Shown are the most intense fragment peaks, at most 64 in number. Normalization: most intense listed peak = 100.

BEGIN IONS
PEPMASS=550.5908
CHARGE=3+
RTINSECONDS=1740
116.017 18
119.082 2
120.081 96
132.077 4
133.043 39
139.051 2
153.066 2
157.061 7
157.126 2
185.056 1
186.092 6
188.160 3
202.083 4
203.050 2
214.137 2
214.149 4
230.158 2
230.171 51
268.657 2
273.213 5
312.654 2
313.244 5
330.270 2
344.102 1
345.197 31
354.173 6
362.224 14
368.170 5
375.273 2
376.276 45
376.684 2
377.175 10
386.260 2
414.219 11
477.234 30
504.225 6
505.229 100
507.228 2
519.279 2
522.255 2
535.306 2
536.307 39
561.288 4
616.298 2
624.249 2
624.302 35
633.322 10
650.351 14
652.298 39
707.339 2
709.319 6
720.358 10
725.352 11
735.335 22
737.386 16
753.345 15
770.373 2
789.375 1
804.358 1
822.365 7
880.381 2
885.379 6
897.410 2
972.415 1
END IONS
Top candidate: (tmt)-DC(cam)FTC(cam)SNC(cam)K(tmt), almost certain, 99%
Modifications: a TMT 6/10/11-plex tag on the N-terminus, carbamidomethylation on C2, carbamidomethylation on C5, carbamidomethylation on C8 and a TMT 6/10/11-plex tag on K9; Monoisotopic mass: 1648.7413 Da; Intensity explained: 79%; Cleavages seen: 8 of 8; Source protein: Four and a half LIM domains protein 1 (Fhl1, P97447); Location: 125-133; Stretches of unproven order: none
Assignments: 505.229 b2 | 120.081 immonium F | 230.171 tag ion | 376.276 y1 | 133.043 immonium C(cam) | 536.307 y2 | 652.298 b3 | 624.302 a3 | 345.197 b1 | 477.234 a2 | 735.335 b4-H2O | 737.386 y4 | 753.345 b4 | 650.351 y3 | 725.352 a4 | 633.322 y3-NH3 | 720.358 y4-NH3 | 202.083 internal SN | 880.381 y5-NH3 | 897.410 y5 | 268.657 y2^2 | 519.279 y2-NH3

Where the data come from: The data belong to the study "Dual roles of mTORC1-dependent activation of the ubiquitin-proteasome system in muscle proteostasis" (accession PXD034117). The sample was sourced from Mus musculus. Sample conditions: material: skeletal muscle. Digestion of the proteins employed trypsin. Instrument | Q Exactive HF.